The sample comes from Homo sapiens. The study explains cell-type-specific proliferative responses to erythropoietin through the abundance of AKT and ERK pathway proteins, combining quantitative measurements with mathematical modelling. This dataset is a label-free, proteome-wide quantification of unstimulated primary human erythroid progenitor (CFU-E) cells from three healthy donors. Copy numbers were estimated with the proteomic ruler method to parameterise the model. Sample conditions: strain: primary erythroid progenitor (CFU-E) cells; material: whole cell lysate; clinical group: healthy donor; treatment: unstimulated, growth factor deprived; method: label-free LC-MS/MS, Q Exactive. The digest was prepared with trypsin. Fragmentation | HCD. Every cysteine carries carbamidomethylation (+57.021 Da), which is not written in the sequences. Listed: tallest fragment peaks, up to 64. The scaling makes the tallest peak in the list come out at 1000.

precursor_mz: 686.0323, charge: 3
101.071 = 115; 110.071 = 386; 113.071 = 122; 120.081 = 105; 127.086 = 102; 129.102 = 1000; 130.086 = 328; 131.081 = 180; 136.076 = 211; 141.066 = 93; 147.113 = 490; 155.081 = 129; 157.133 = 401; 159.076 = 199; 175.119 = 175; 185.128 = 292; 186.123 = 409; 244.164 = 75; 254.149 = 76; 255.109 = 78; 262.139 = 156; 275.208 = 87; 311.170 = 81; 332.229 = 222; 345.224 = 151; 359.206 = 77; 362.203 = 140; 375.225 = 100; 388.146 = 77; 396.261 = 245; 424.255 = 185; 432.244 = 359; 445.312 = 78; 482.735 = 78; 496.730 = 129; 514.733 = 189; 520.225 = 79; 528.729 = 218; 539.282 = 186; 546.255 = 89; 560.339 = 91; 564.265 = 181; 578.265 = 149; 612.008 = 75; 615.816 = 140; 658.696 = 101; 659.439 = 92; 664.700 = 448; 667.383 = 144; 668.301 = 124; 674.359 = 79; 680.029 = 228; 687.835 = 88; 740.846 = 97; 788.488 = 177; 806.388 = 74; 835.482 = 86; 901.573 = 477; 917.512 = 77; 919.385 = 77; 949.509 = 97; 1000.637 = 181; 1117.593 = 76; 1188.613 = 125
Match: GTNDM(+15.99)KQQHVIETLIGKK - 0.99
Formula: C87H150N26O29S | Calculated mass: 2055.0783 Da | Mass error: -1.6 ppm | Species: Homo sapiens | Precursor neutral mass: 2055.075 Da | Order not fixed by the main ion series: G1-T2, N3-D4, M5-Q8, T13-L14
Fragment ions: [(101.071, "immonium Q"), (110.071, "immonium H"), (129.102, "y1-H2O"), (130.086, "y1-NH3"), (131.081, "a2"), (141.066, "b2-H2O"), (147.113, "y1"), (159.076, "b2"), (255.109, "b3-H2O"), (275.208, "y2"), (332.229, "y3"), (388.146, "b4"), (445.312, "y4"), (528.729, "b9^2+"), (578.265, "b10^2+"), (659.439, "y6"), (664.700, "precursor-CH4SO^3+"), (680.029, "precursor-H2O^3+"), (740.846, "b13-H2O^2+"), (788.488, "y7"), (806.388, "b14^2+"), (901.573, "y8"), (917.512, "y16-CH4SO^2+"), (919.385, "b8"), (949.509, "y16^2+"), (1000.637, "y9")]